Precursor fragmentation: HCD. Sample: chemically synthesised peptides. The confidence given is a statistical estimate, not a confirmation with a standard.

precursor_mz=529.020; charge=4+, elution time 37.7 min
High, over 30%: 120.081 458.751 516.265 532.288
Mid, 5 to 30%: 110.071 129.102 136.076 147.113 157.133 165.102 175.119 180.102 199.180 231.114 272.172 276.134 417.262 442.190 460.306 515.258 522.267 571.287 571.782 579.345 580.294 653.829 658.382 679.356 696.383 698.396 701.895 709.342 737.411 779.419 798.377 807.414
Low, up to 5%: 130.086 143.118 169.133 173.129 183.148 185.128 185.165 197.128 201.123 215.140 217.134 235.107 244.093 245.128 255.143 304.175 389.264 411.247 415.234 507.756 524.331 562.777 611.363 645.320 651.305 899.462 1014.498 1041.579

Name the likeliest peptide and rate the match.
RFIDFQFQDSNSSLRPR, confident

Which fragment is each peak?
120.081: immonium F
532.288: b4
458.751: y8 2+
516.265: y9 2+
580.294: y10 2+
653.829: y11 2+
571.782: y10-NH3 2+
679.356: b5
807.414: b6
175.119: y1
272.172: y2
417.262: b3
515.258: b4-NH3
698.396: y6-NH3
779.419: a6
709.342: y12-NH3 2+
276.134: int FQ
571.287: y10-H2O 2+
173.129: int SL-CO
611.363: y5-NH3
524.331: y4-NH3
389.264: a3
411.247: y3-NH3
415.234: y7 2+
304.175: b2
1014.498: y9-NH3
255.143: y2-NH3
899.462: y8-NH3
244.093: int QD
645.320: y11-NH3 2+
201.123: int SL
507.756: y9-NH3 2+

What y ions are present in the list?
y1, y2, y7, y8, y9, y10 and y11.

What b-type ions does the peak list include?
b2, b3, b4, b5 and b6.

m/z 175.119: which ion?
It is y1 at m/z 175.119: the last residue (R), charge 1+.